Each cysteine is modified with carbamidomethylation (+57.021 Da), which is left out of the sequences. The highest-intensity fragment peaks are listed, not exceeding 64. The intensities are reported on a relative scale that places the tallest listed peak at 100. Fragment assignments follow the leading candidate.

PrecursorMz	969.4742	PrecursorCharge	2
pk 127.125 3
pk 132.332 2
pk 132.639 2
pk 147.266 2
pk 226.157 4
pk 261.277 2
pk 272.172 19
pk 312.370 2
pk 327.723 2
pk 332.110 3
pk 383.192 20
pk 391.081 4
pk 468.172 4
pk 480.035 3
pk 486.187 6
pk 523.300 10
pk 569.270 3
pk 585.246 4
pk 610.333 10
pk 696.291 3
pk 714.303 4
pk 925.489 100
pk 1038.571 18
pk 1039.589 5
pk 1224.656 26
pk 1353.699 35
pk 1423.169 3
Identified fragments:
- 272.172: y2
- 523.300: y5
- 610.333: y6
- 925.489: y9
- 1038.571: y10
- 1224.656: y11
- 1353.699: y12
- 332.110: b3
- 486.187: b5
- 585.246: b6
- 714.303: b7
- 468.172: b5-H2O
- 696.291: b7-H2O
- 383.192: internal-PGVE
- 569.270: internal-PGVEW
Call: (+42.01)-SDSPGVEWLPAFSPGPPR
Conf.: almost certain
Modified residues: acetylation on the N-terminus; Formula: C89H128N22O27; Monoisotopic mass: 1936.9319 Da; Share of listed intensity explained: 88%; Backbone bonds with an ion: 9 of 17; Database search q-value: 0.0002; Observed mass: 1936.934 Da; Order taken from the database: S1-S3, P4-G5, P10-F12, P14-P16, P17-R18

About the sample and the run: The study covers Spodoptera frugiperda and Trichoplusia ni. Conditions of this sample: strain: High Five; material: cells; extract: tryptic peptides, high pH reversed-phase prefractionated; method: MaxQuant Andromeda peak list, HCD FTMS. Cleavage enzyme: trypsin. Note that fragments of known charge are reported as if singly charged.